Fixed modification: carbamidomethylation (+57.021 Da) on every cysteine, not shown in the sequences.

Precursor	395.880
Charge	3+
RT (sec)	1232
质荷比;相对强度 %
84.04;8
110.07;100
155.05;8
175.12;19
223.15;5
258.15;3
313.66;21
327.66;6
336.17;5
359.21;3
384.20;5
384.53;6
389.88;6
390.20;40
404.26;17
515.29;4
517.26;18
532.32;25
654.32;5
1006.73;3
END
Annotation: 175.12: y1 +R; 404.26: y3 +TK; 532.32: y4 +Q; 517.26: b4; 654.32: b5 +H; 327.66: b5^2; 515.29: y4-NH3; 258.15: y4-NH3^2; 389.88: precursor-H2O^3; 390.20: precursor-NH3^3; 84.04: immonium Q-NH3; 110.07: immonium H
ID: MRTQHQTKR
Match probability: 0.99
Formula: C47H84N20O14S
Matched intensity: 82%
Backbone bonds with an ion: 4 of 8
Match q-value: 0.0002
Source protein: Leucine-responsive regulatory protein (lrp, Q88CB0)
Protein positions: 1-9
Neutral mass: 1184.618 Da
Order not fixed by the main ion series: M1-Q4, T7-K8

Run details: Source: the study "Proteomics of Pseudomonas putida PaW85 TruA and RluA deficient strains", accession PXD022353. Origin (species): Pseudomonas putida KT2440. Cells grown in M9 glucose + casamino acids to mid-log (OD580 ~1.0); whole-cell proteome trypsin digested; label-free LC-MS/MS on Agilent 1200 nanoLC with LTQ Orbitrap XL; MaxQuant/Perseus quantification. Conditions of this sample: strain: PaW85 (KT2440 isogenic); material: whole cells; genotype: wild type; medium: M9 glucose + casamino acids; time: mid-log phase. The proteins had been digested by trypsin. What were the spectra measured on? LTQ Orbitrap XL.